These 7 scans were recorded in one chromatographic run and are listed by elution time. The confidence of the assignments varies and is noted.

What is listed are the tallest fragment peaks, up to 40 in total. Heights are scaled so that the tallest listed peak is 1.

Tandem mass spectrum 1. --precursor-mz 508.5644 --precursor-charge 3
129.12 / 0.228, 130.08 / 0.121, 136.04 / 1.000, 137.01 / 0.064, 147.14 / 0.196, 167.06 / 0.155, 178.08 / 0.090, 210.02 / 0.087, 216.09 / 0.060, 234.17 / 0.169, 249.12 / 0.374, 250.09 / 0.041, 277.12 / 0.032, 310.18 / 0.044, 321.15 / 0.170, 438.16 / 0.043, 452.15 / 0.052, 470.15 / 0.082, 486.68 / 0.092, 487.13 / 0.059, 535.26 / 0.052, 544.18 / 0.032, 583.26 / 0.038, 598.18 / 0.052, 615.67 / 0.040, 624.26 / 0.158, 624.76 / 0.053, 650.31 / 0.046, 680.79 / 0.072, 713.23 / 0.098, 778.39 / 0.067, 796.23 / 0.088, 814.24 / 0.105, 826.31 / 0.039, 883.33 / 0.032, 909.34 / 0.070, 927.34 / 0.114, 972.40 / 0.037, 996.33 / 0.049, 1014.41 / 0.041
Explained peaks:
147.14 y1
234.17 y2
321.15 y3
650.31 y6
778.39 y7
544.18 y9^2
624.26 y10^2
277.12 b2
129.12 y1-H2O
216.09 y2-H2O
249.12 a2
136.04 immonium Y
Hits:
- YIC[Carbamidomethyl]DH[Carbamidomethyl]QDTLSSK (70%)

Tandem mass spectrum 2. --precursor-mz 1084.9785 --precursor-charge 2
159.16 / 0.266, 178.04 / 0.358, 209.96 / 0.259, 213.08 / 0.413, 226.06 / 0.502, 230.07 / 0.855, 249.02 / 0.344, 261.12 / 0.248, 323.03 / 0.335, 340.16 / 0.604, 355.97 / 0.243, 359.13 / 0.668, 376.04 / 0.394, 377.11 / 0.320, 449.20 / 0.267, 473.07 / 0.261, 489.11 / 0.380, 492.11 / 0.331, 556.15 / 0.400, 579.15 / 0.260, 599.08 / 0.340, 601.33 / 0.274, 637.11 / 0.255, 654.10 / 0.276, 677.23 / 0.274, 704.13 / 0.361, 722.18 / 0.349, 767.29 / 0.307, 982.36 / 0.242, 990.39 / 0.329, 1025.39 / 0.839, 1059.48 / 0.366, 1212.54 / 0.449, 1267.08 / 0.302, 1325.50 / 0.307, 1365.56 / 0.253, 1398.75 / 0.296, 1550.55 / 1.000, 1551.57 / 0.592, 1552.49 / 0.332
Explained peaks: -
Hits: unknown

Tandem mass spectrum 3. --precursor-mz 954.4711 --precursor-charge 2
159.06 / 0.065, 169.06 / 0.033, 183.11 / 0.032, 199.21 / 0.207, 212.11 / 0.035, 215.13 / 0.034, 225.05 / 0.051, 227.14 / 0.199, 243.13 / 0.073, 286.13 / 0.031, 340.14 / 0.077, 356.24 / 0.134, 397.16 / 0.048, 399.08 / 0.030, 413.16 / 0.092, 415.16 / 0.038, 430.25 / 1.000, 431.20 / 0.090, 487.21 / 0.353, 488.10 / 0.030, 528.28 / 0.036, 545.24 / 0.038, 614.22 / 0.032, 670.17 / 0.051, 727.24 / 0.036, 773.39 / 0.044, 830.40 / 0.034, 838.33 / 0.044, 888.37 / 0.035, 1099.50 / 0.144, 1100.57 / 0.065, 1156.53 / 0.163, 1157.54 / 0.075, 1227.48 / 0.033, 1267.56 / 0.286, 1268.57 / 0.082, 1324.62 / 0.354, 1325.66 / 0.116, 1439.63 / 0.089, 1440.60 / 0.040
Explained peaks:
430.25 y4
545.24 y5
773.39 y7
1156.53 y10
1227.48 y11
614.22 y11^2
1324.62 y12
1439.63 y13
227.14 b2
356.24 b3
413.16 y4-NH3
528.28 y5-NH3
199.21 a2
431.20 y4 iso1
1157.54 y10 iso1
1325.66 y12 iso1
1440.60 y13 iso1
Hits:
- LLELDPAPND[Carbamidomethyl]EVDPGTR (35%)
- LLELDPAPNDE[Carbamidomethyl]VDPGTR (20%)
The fragments leave the site open.

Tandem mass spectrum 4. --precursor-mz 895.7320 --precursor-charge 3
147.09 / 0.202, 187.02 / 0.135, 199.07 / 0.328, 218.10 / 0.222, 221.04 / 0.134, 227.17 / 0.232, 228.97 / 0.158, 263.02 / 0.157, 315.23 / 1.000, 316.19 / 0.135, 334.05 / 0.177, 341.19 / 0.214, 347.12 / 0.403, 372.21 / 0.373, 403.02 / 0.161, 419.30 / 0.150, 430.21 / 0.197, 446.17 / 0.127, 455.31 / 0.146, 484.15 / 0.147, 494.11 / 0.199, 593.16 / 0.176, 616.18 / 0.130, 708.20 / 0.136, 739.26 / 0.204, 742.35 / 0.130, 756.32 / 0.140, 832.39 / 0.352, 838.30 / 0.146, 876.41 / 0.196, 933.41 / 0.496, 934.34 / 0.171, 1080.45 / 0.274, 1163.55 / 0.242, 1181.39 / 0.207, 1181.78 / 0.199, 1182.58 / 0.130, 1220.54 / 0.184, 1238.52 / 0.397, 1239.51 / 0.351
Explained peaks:
147.09 y1
218.10 y2
315.23 y3
430.21 y4
616.18 y5
832.39 y7
933.41 y8
1080.45 y9
1181.39 y10
1238.52 y11
227.17 b2
341.19 b3
455.31 b4
756.32 b6
1163.55 y10-H2O
1220.54 y11-H2O
739.26 b6-NH3
838.30 b7-NH3
199.07 a2
934.34 y8 iso1
1239.51 y11 iso1
Hits:
- LLNNWDVC[Carbamidomethyl]ADM[Oxidation]VGTFTDTE[Carbamidomethyl]DPAK (55%)
- LLNNWDVC[Carbamidomethyl]ADM[Oxidation]VGTFTD[Carbamidomethyl]TEDPAK (15%)
The fragments leave the site open.

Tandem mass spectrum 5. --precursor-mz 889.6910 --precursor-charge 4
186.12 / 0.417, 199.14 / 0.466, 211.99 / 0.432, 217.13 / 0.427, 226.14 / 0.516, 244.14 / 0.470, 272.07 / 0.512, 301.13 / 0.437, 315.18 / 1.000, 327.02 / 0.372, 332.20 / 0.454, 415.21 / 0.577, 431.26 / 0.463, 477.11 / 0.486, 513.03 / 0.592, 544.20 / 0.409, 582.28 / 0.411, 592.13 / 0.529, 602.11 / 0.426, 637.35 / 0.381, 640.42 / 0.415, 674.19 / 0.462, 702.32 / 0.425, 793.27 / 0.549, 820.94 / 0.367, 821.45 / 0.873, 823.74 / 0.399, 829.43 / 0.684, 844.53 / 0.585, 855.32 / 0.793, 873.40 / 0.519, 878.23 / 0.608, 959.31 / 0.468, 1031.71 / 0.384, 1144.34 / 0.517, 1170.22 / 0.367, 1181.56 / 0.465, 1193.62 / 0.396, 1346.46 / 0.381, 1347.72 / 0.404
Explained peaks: -
Hits: unassigned

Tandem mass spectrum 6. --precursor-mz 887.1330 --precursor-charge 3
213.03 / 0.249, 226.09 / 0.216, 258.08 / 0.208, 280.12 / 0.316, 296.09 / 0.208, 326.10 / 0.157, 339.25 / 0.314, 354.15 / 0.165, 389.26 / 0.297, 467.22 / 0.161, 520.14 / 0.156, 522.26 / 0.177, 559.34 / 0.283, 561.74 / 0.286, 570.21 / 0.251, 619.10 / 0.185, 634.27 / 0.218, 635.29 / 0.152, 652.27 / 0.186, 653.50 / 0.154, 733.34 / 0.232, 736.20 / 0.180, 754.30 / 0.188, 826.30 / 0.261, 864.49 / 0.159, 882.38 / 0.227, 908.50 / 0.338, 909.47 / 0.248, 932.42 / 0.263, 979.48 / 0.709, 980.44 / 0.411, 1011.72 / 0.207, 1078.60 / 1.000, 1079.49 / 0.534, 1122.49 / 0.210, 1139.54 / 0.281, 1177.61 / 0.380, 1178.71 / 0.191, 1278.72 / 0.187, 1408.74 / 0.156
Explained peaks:
389.26 y3
559.34 y5
280.12 y5^2
908.50 y8
979.48 y9
1078.60 y10
1177.61 y11
1278.72 y12
652.27 b5
882.38 b7
1139.54 b9
570.21 b9^2
258.08 y2-H2O
296.09 b2-H2O
522.26 b4-NH3
634.27 b5-H2O
864.49 b7-H2O
1122.49 b9-NH3
733.34 b12-NH3^2 or b12-H2O^2
909.47 y8 iso1
980.44 y9 iso1
1178.71 y11 iso1
Hits:
- [Carbamidomethyl]-QKPQITEEQLETVVADFSGLLEK (65%)
- QK[Carbamidomethyl]PQITEEQLETVVADFSGLLEK (10%)
The fragments leave the site open.

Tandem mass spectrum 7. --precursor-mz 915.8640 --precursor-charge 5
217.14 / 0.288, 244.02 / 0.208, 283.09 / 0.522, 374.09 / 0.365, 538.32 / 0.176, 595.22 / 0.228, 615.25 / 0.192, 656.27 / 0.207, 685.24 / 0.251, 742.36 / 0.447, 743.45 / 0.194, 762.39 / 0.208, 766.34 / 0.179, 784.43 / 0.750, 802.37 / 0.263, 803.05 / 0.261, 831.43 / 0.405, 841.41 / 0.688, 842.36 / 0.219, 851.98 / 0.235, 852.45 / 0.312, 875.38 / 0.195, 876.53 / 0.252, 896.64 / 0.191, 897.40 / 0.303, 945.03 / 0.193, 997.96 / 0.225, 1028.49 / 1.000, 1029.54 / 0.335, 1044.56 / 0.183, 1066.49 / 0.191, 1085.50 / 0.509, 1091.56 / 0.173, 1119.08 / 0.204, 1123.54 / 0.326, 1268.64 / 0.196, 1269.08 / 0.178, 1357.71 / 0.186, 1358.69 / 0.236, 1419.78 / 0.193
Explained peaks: -
Hits: none found

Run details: The digestion used trypsin. Fragmentation was carried out by HCD. Fragment tolerance: 0.5 m/z.